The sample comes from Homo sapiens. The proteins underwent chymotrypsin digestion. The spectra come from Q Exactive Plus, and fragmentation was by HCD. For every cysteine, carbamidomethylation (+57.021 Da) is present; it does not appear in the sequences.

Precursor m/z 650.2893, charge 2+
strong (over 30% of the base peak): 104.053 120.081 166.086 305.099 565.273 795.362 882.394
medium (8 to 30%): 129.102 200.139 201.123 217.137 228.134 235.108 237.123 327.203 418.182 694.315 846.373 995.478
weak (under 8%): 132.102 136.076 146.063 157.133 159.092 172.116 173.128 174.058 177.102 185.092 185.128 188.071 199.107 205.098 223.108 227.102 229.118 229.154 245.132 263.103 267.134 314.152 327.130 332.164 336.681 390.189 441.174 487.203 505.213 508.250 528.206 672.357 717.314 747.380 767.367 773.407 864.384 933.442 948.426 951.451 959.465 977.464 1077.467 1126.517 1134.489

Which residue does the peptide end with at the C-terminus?
F (phenylalanine).

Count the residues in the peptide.
11 residues.

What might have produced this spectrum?
- [+42.0106]-MMLSTEGREGF, probability 99%

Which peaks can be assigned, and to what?
166.086,y1
223.108,y2
508.250,y4
565.273,y5
694.315,y6
795.362,y7
882.394,y8
995.478,y9
1126.517,y10
174.058,b1
305.099,b2
418.182,b3
505.213,b4
948.426,b8
1077.467,b9
1134.489,b10
205.098,y2-H2O
864.384,y8-H2O
977.464,y9-H2O
487.203,b4-H2O
146.063,a1
390.189,a3
173.128,internal-LS-CO
201.123,internal-LS
217.137,internal-ML-CO
245.132,internal-ML
314.152,internal-MLS-H2O
332.164,internal-MLS
104.053,immonium M
120.081,immonium F